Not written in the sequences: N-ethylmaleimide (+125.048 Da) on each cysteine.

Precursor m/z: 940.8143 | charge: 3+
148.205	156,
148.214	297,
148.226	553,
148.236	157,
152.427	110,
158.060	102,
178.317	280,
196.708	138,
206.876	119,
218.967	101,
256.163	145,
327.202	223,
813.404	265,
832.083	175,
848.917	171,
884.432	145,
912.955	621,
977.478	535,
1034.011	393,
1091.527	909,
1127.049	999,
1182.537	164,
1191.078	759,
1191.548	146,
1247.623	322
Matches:
1. AALALQADLEGAAGGAGGSRPASPATAAAGGGR (very likely)
Modified residues: none
Mass error: -2.3 ppm
Share of listed intensity explained: 69%
Neutral mass: 2819.421 Da
Fragment matches:
b3	256.163
b4	327.202
y20^2	813.404
y21^2	848.917
y22^2	884.432
y23^2	912.955
y24^2	977.478
y25^2	1034.011
y26^2	1091.527
y27^2	1127.049
y28^2	1191.078
y29^2	1247.623

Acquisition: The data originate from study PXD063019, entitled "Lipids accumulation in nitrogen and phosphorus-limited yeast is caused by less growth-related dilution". The study covers Yarrowia lipolytica and Rhodotorula toruloides. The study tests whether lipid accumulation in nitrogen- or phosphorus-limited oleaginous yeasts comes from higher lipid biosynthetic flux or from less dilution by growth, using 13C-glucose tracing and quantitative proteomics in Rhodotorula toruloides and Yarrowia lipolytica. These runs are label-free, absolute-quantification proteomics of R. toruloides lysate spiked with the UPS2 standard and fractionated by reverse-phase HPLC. Digestion protease: trypsin. Fragmentation: HCD.